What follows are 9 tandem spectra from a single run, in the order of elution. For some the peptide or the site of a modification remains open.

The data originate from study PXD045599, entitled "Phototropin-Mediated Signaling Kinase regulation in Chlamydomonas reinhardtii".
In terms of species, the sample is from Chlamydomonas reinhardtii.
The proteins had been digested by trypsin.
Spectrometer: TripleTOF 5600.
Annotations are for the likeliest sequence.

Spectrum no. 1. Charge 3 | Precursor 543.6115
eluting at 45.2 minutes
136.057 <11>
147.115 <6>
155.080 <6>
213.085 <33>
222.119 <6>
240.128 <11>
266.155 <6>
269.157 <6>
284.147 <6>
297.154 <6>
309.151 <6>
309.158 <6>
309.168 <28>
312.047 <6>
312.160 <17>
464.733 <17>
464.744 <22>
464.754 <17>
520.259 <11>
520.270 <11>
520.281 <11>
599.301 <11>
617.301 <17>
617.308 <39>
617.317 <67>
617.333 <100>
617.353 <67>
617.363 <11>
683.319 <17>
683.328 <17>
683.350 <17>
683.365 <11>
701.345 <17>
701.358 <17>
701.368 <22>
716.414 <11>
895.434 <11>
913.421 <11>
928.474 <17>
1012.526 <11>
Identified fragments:
- 147.12: y1
- 520.27: y6
- 617.33: y7
- 309.17: y7++
- 928.47: y10
- 464.74: y10++
- 701.35: b7
- 913.42: b9
- 683.33: b7-H2O
Top candidate: EKEASGVPDVPGAASSK [very likely, 90%]

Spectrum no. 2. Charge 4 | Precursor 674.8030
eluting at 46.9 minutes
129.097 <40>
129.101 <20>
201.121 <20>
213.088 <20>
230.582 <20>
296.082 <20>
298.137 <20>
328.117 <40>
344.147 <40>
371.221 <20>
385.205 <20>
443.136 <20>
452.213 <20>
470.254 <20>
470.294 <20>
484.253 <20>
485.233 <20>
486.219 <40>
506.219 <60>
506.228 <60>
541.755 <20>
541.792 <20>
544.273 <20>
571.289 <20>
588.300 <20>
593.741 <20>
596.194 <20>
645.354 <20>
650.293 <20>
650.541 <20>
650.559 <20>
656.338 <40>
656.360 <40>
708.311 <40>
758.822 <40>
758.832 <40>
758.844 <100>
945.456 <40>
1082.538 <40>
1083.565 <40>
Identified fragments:
- 588.30: y6
- 945.46: y10
- 758.83: y15++
- 506.22: y15+++
- 371.22: b3
- 470.29: b4
- 656.36: b6
- 129.10: y1-H2O
- 571.29: y6-NH3
- 484.25: b9-H3PO4++
- 1082.54: b10-H3PO4
- 650.29: parent-H3PO4++++
- 443.14: internal DPDD
- 650.54: parent-H3PO4++++ M+1
Top candidate: IKEVDALS[Phospho]EDPDDDEGDGKQAGGQK [toss-up, 60%]; alternatively anything else [toss-up, 40%]

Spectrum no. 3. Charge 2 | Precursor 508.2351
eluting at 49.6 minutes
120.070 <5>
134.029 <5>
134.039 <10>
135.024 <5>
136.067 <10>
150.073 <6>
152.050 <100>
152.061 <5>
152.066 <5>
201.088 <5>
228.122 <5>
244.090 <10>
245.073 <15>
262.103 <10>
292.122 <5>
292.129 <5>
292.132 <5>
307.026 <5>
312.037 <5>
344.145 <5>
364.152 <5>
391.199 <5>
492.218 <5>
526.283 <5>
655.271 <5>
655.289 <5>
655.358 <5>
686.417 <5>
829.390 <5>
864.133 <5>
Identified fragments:
- 262.10: y2
- 201.09: b2
- 364.15: b3
- 492.22: b4
- 655.27: b5
- 244.09: y2-H2O
- 245.07: y2-NH3
- 344.15: y3-NH3
- 391.20: internal QYV
Top candidate: AEYQYVQD [very likely, 90%]

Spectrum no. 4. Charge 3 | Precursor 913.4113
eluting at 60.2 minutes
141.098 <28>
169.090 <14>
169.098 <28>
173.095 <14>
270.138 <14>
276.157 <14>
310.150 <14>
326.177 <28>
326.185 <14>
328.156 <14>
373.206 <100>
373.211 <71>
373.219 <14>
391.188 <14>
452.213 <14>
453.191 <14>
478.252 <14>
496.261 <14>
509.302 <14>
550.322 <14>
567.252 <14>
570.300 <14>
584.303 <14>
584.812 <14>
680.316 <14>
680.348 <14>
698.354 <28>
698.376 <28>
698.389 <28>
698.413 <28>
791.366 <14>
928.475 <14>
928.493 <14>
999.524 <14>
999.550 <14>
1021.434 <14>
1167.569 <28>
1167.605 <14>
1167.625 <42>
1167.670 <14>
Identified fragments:
- 276.16: y2
- 373.21: y3
- 698.38: y6
- 928.48: y8
- 999.52: y9
- 1167.61: y11
- 584.30: y11++
- 496.26: b7
- 478.25: b7-H2O
Top candidate: GGAAPAAAGDASGST[Phospho]PAT[Phospho]PAATEPLDPEK [long shot, 25%]; alternatively GGAAPAAAGDAS[Phospho]GST[Phospho]PATPAATEPLDPEK [long shot, 10%]; alternatively GGAAPAAAGDASGS[Phospho]T[Phospho]PATPAATEPLDPEK [long shot, 10%]; alternatively GGAAPAAAGDASGS[Phospho]TPAT[Phospho]PAATEPLDPEK [long shot, 10%]; alternatively anything else [toss-up, 45%]
The peaks do not settle the modification site.

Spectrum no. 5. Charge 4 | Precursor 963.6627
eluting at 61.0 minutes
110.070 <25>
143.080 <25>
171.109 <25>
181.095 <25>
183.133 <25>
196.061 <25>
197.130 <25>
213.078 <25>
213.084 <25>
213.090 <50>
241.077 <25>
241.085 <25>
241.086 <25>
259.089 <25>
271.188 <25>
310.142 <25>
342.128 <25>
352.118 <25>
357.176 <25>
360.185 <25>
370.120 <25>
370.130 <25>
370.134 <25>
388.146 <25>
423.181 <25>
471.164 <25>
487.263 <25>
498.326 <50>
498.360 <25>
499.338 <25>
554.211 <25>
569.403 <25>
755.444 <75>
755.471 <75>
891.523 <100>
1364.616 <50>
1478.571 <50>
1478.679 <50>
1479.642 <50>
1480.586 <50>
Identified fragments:
- 891.52: y9
- 171.11: b2
- 357.18: b4
- 110.07: imm. H
Top candidate: IGADGY[Phospho]REDDEAADPTEEEEVDEDDDHGGAAPIIR [toss-up, 55%]; alternatively IGADGYREDDEAADPT[Phospho]EEEEVDEDDDHGGAAPIIR [long shot, 5%]; alternatively anything else [toss-up, 40%]
The peaks do not settle the modification site.

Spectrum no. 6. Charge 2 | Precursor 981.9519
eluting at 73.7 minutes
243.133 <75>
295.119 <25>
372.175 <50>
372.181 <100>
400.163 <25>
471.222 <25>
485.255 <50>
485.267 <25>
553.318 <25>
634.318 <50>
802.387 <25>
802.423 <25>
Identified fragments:
- 243.13: b2
- 372.18: b3
- 485.26: b4
- 802.39: y8-H3PO4
Top candidate: LEELIANIS[Phospho]PAVS[Phospho]M[Oxidation]SGR [toss-up, 45%]; alternatively LEELIANIS[Phospho]PAVSM[Oxidation]S[Phospho]GR [toss-up, 45%]
The peaks do not settle the modification site.

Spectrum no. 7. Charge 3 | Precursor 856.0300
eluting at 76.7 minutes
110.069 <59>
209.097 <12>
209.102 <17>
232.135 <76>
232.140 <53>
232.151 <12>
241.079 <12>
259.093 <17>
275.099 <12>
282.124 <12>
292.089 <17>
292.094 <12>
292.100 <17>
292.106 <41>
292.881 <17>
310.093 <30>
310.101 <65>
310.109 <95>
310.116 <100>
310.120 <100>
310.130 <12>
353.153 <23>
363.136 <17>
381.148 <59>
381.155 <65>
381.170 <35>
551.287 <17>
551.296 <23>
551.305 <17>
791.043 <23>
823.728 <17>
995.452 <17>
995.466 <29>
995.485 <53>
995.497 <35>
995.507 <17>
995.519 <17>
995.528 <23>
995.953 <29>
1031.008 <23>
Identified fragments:
- 232.14: y2
- 551.29: y10++
- 310.12: b3
- 381.16: b4
- 292.11: b3-H2O
- 363.14: b4-H2O
- 282.12: a3
- 110.07: imm. H
Top candidate: DGHAPDS[Phospho]LS[Phospho]FYDDRLAIGEDGR [long shot, 35%]; alternatively DGHAPDS[Phospho]LSFY[Phospho]DDRLAIGEDGR [long shot, 10%]; alternatively DGHAPDSLS[Phospho]FY[Phospho]DDRLAIGEDGR [long shot, 10%]; alternatively anything else [toss-up, 45%]
The peaks do not settle the modification site.

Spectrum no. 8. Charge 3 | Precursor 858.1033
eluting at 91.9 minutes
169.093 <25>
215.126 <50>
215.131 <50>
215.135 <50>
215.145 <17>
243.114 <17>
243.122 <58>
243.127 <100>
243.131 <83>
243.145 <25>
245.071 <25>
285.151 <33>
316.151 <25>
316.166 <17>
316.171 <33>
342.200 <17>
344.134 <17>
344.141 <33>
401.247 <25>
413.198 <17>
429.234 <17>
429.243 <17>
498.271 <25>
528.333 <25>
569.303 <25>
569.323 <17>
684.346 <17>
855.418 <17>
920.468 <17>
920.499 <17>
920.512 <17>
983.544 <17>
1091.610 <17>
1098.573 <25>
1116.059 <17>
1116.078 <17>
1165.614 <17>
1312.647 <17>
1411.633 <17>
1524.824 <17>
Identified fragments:
- 569.30: y4
- 285.15: y4++
- 684.35: y5
- 920.47: y16++
- 243.13: b2
- 342.20: b3
- 215.14: a2
Top candidate: IEVEDFPAFIVVDDKGNDFFQK [toss-up, 60%]; alternatively anything else [toss-up, 40%]

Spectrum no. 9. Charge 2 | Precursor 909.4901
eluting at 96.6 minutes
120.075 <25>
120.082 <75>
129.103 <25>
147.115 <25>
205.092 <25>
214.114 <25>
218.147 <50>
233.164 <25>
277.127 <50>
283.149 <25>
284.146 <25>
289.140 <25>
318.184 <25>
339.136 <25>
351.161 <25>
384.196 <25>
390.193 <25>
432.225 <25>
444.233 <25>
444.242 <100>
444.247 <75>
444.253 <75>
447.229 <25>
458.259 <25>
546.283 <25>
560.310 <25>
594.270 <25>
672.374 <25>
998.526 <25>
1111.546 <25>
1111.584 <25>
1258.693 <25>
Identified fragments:
- 147.12: y1
- 218.15: y2
- 444.25: y4
- 998.53: y10
- 1111.58: y11
- 1258.69: y12
- 318.18: b3
- 447.23: b4
- 560.31: b5
- 129.10: y1-H2O
- 120.08: imm. F
Top candidate: GLFEIFLGDSPVVPEAK [near certain, 99%]